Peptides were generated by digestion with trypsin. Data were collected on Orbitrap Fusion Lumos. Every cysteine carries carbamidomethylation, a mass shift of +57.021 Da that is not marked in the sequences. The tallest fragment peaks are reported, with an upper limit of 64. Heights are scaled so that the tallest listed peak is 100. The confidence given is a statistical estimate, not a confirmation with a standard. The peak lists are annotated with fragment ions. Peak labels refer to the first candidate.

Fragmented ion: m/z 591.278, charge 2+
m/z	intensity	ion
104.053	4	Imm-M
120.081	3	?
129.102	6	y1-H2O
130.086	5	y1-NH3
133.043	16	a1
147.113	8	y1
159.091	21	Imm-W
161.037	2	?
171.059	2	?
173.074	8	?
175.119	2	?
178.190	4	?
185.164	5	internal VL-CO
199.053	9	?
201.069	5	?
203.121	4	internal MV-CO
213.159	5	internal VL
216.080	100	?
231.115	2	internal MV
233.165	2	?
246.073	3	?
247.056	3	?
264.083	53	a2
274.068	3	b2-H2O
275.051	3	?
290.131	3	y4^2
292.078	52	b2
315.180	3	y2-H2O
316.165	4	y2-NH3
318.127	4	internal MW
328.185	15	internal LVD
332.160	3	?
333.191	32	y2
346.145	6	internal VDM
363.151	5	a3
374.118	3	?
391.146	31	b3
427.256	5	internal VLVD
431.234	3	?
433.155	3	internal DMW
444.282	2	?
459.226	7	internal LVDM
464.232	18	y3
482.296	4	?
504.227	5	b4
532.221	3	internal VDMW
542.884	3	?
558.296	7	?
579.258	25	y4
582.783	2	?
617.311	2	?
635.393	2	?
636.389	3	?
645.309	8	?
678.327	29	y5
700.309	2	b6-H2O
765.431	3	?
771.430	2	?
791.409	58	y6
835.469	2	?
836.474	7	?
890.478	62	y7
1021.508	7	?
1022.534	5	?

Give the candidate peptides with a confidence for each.
CMVLVDMWK
Reliability: confident

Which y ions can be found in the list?
y1, y2, y3, y4, y5, y6 and y7.